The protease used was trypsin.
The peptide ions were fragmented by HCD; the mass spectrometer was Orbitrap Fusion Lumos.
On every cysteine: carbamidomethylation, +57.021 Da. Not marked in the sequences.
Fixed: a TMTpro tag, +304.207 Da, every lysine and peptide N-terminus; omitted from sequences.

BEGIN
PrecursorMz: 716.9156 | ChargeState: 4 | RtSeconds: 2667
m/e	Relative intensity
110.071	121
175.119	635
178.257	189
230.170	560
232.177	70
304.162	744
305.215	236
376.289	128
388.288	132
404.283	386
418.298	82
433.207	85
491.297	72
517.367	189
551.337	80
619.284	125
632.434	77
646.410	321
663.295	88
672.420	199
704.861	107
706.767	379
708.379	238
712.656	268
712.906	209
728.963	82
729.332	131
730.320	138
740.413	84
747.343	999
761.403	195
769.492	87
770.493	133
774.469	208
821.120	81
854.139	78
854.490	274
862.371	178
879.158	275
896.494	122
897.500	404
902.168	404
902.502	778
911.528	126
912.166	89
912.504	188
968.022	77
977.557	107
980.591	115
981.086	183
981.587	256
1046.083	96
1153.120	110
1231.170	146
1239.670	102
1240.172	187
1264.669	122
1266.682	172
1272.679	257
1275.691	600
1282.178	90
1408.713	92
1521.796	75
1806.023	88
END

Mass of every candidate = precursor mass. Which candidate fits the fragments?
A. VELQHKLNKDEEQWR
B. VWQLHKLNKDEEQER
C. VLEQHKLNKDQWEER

C
b and y ions that find a matching peak: 20 for A, 7 for B and 25 for C.

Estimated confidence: 90%
What each peak is: 110.071: H immonium | 175.119: y1 | 304.162: y2 | 305.215: tag ion | 376.289: a1 | 404.283: b1 | 433.207: y3 | 517.367: b2 | 619.284: y4 | 646.410: b3 | 672.420: b6(2+) | 704.861: y8(2+) | 706.767: b10(3+) | 712.656: parent-NH3(4+) | 712.906: parent-NH3(4+) 13C | 728.963: b7(2+) | 729.332: y5-H2O | 730.320: y5-NH3 | 740.413: y12(3+) | 747.343: y5 | 761.403: y9(2+) | 774.469: b4 | 821.120: y14(3+) | 854.490: b13(3+) | 862.371: y6 | 897.500: b14(3+) | 911.528: b5 | 977.557: y10(2+) | 1046.083: y11(2+) | 1231.170: y14(2+) | 1408.713: y8 | 1521.796: y9